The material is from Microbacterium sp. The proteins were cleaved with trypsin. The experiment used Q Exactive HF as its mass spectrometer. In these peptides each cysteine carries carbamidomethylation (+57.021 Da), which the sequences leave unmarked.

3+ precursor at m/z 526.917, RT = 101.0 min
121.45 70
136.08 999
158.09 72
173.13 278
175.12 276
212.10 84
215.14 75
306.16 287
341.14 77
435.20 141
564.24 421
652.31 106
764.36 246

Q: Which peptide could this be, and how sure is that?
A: M(+15.99)PFFLYSLEEMR
Confidence: high, 99%
Other possibilities: none close

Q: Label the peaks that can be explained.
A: 136.08 imm. Y; 564.24 y4; 306.16 y2; 175.12 y1; 764.36 y6; 435.20 y3; 652.31 b5; 158.09 y1-NH3

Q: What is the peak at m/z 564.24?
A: m/z: 564.24 | Ion: y4 | Description: the last 4 residues (EEMR), charge 1+